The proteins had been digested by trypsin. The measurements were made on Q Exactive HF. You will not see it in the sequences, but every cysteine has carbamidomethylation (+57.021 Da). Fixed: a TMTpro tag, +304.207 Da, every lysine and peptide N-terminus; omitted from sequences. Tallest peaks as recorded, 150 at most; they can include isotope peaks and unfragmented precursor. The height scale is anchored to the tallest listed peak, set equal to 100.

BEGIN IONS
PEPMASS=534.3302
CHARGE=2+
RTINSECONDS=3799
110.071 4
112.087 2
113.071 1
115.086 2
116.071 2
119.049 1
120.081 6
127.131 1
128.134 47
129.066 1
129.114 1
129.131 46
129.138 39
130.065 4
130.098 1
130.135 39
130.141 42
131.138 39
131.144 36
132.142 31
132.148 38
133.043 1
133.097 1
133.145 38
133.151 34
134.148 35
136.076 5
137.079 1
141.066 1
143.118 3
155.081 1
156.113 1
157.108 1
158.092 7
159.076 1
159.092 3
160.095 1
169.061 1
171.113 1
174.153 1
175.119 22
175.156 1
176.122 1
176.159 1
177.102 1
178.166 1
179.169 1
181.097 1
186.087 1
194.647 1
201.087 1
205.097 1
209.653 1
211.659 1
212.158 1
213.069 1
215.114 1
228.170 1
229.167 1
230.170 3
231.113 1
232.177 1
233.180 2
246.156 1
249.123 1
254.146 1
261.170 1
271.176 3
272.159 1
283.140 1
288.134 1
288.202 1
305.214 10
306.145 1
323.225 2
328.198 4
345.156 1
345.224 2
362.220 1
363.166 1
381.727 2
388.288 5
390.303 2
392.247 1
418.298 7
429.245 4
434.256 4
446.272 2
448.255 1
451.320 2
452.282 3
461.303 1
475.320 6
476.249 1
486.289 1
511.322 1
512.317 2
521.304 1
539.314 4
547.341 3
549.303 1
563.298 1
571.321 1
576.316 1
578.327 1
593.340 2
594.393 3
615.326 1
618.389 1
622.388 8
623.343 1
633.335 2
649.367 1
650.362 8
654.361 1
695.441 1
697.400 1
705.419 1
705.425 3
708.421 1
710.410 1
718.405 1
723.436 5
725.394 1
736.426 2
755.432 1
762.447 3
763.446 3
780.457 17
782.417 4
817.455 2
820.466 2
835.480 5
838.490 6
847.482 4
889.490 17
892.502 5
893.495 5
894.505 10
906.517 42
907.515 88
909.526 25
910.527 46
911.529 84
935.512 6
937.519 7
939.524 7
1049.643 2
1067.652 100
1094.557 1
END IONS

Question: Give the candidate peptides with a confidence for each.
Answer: LGFTGLR [confident]

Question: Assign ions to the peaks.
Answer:
y1	175.119
y2	288.202
y3	345.224
y4	446.272
y5	593.340
y6	650.362
b1	418.298
b2	475.320
b3	622.388
b4	723.436
b5	780.457
y1-H2O	157.108
y1-NH3	158.092
y2-NH3	271.176
y3-NH3	328.198
y4-NH3	429.245
y5-NH3	576.316
y6-NH3	633.335
b4-H2O	705.425
b5-H2O	762.447
a1	390.303
a3	594.393
a4	695.441
precursor	1067.652
imm. R-NH3	112.087
imm. F	120.081
imm. R	129.114
tag ion	305.214
tag reporter	127.131
tag reporter	128.134
tag reporter	129.131
tag reporter	129.138
tag reporter	130.135
tag reporter	130.141
tag reporter	131.138
tag reporter	131.144
tag reporter	132.142
tag reporter	132.148
tag reporter	133.145
tag reporter	133.151
tag reporter	134.148
y1 iso1	176.122

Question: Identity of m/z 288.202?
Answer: m/z 288.202, ion y2, the last 2 residues (LR), charge 1+.